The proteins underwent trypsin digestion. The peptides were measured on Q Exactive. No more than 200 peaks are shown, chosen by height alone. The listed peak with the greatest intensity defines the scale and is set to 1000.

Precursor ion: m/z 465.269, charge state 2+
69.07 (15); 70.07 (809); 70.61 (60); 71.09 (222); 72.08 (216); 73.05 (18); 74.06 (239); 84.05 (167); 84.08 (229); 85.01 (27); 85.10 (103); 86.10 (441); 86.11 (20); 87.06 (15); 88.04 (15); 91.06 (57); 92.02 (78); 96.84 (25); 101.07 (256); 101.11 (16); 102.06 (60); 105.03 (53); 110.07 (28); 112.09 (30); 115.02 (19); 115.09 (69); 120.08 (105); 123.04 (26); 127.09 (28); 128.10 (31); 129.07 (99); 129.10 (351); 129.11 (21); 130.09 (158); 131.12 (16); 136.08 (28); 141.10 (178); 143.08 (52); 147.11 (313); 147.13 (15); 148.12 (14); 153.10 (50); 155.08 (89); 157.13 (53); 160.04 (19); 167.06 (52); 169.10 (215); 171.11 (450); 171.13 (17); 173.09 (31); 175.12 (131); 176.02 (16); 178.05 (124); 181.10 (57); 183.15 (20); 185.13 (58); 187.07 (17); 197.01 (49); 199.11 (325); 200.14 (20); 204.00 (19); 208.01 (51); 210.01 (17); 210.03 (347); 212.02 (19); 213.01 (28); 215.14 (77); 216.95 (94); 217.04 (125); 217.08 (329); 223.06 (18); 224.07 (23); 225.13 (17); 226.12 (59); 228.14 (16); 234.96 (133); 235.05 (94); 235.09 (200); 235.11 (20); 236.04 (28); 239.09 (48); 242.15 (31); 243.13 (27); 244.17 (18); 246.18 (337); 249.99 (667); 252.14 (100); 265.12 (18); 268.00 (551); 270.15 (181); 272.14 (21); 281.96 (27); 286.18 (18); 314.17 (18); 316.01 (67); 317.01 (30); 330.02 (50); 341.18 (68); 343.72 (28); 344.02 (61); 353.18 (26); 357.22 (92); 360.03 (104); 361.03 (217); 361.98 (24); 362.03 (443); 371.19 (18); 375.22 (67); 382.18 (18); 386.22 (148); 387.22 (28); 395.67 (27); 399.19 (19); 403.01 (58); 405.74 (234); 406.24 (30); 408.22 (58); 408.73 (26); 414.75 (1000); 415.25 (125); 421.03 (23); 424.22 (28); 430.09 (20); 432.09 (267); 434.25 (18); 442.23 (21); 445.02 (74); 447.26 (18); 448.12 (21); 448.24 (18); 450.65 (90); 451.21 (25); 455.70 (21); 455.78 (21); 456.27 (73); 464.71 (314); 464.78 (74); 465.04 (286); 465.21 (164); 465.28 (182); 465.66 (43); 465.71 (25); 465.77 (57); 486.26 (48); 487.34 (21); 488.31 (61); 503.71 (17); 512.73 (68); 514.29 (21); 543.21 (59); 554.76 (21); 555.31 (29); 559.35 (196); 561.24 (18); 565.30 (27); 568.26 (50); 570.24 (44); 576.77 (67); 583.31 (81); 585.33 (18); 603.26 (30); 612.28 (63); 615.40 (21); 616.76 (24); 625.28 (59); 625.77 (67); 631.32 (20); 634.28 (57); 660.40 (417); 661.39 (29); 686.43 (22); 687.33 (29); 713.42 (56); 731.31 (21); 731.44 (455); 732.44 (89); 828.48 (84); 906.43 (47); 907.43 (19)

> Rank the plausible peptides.
TPATAIEVK
Estimated probability: 0.99
Other contenders: n/a

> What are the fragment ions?
y1 (147.11), y2 (246.18), y3 (375.22), y4 (488.31), y5 (559.35), y6 (660.40), y7 (731.44), y8 (828.48), y8 2+ (414.75), b2 (199.11), b3 (270.15), b4 (371.19), b5 (442.23), b6 (555.31), y1-H2O (129.10), y1-NH3 (130.09), y3-H2O (357.22), y7-H2O (713.42), y8-H2O 2+ (405.74), b2-H2O (181.10), b3-H2O (252.14), b4-H2O (353.18), b5-H2O (424.22), a1 (74.06), a2 (171.11), a3 (242.15), p-H2O 2+ (456.27), p 2+ (465.28), internal PA-CO (141.10), internal AT-H2O (155.08), internal AI-CO (157.13), internal PA (169.10), internal AT (173.09), internal AI (185.13), internal IE-CO (215.14), internal IE-H2O (225.13), internal IE (243.13), internal TAI (286.18), internal AIE (314.17), internal PATA (341.18), internal PATAIE (583.31), immonium P (70.07), immonium V (72.08), immonium E-H2O (84.05), immonium K-NH3 (84.08), immonium L/I (86.10), immonium K (101.11), immonium E (102.06), y1 13C (148.12), y8-H2O 2+ 13C (406.24), y8 2+ 13C (415.25), y7 13C (732.44)

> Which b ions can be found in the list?
b2, b3, b4, b5 and b6.

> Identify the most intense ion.
Ion y8 2+ is the peak at m/z 414.75: the last 8 residues (PATAIEVK), charge 2+.